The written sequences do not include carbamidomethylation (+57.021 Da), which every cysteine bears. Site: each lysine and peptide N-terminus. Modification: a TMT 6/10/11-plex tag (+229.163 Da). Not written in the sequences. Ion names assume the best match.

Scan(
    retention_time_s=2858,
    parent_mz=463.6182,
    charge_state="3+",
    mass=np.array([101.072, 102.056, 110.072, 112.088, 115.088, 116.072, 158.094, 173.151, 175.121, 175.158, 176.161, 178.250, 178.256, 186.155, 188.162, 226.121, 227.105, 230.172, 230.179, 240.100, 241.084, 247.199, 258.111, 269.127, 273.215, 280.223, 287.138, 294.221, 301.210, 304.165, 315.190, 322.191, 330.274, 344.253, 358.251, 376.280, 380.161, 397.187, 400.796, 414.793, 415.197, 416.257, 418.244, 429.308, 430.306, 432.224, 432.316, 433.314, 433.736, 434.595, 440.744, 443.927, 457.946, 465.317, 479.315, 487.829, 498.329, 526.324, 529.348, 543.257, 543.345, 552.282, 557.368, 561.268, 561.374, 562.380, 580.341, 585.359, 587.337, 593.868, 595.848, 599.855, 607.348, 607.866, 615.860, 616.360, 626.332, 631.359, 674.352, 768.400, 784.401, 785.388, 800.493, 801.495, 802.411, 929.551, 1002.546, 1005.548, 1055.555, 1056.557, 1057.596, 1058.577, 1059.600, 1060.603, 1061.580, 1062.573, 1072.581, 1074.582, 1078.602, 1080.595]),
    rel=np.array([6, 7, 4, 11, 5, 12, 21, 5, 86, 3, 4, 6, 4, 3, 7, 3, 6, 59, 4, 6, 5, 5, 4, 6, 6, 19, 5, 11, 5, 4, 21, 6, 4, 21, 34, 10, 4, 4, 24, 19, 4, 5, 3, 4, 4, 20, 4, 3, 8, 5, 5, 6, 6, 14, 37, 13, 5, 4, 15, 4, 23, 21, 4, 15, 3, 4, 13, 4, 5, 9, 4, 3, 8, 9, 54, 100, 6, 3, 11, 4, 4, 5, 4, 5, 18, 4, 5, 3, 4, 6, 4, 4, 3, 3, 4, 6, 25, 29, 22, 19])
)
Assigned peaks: imm(Q) 101.07 | imm(E) 102.06 | imm(R-NH3) 112.09 | y1-NH3 158.09 | y1 175.12 | cleaved tag 230.17 | y2-NH3 287.14 | b1++ 294.22 | y2 304.17 | b2++ 358.25 | b3++ 414.79 | y3-NH3 415.20 | y3 432.22 | precursor-NH3+++ 457.95 | b4++ 479.32 | y4-H2O 543.26 | b5++ 543.35 | y4 561.27 | b6++ 607.87 | y5 674.35 | y6-H2O 784.40 | y6-NH3 785.39 | y6 802.41
Rank 1: KQIEQER 99%
Modifications: only the fixed ones | Elemental formula: C54[13C]8H107N15[15N]2O18 | Calculated monoisotopic mass: 1387.8189 Da | Mass error: +10.0 ppm | Share of listed intensity explained: 37% | Cleavages seen: 6 of 6 | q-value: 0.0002 | Species: Desulfitobacterium hafniense | Stretches of unproven order: none

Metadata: Origin (species): Desulfitobacterium hafniense DCB-2. The sample: strain: DCB-2; material: cells; extract: OFF-Gel peptide fraction; fraction: 07. The protein sample was treated with trypsin for digestion. Acquisition details: instrument Orbitrap Fusion Lumos, fragmentation HCD.